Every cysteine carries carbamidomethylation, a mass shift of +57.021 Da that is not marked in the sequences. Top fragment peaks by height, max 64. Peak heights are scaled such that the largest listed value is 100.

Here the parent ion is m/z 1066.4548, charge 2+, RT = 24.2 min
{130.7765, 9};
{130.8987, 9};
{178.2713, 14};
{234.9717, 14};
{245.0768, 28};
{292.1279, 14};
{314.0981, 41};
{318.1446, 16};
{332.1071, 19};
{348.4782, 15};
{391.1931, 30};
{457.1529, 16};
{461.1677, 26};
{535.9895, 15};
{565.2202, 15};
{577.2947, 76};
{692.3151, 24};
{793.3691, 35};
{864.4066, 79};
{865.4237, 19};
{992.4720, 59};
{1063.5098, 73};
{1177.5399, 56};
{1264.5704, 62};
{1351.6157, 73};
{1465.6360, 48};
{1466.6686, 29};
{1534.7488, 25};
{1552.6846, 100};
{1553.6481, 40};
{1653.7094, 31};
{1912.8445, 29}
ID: DESFTSNSSNAQATDSVSER
Probability: 0.99
Explained intensity: 75%; Bonds covered: 15 of 19; Observed mass: 2130.895 Da
Marked peaks:
b2	245.0768
b3-18	314.0981
b3	332.1071
y3	391.1931
b4-18	461.1677
y5	577.2947
y6	692.3151
y7	793.3691
y8	864.4066
y9	992.4720
y10	1063.5098
y11	1177.5399
y12	1264.5704
y13	1351.6157
y14	1465.6360
y15	1552.6846
y16	1653.7094

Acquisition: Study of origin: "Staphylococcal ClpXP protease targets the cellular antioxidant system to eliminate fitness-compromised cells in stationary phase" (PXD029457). Sample species: Staphylococcus aureus. For digestion, trypsin was used. Spectrometer: Orbitrap Fusion Lumos.